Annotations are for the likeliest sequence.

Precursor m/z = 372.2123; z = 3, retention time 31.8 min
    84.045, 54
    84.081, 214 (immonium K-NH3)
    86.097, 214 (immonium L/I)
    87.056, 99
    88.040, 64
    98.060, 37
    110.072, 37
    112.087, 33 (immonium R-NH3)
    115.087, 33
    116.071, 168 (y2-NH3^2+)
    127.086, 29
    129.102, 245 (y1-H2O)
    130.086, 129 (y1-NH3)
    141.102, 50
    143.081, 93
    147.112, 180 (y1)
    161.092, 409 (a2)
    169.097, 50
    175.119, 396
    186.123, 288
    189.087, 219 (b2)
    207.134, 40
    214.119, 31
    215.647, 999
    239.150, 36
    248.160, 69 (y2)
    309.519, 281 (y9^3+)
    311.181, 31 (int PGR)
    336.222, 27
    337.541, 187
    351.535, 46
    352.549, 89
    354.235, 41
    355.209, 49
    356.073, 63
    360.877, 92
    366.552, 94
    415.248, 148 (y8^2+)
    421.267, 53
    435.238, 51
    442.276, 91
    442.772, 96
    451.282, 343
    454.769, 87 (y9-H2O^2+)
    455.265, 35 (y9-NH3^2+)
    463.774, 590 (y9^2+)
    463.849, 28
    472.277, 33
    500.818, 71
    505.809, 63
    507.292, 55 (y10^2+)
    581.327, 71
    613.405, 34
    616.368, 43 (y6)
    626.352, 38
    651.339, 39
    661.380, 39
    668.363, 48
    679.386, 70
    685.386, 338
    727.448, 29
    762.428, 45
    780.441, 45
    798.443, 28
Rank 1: TSPGRPLGTTK
P(correct): 0.99
Other contenders: none
Error: +0.8 ppm; Intensity explained: 40%; Bond coverage: 6 of 10; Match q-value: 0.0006

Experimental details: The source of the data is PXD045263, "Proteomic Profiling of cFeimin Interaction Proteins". Source organism: Homo sapiens. Sample conditions: strain: HSkMC; material: skeletal muscle cells; genotype: overexpression of Flag-tagged cFeimin; treatment: adenoviral infection; bait Flag-cFeimin; time: 48 h differentiation; extract: anti-Flag (DYKDDDK) agarose pull-down; fraction: gel region 75-150 kDa. Protein digestion was performed with trypsin. The spectra come from Orbitrap Fusion, and fragmentation was by HCD.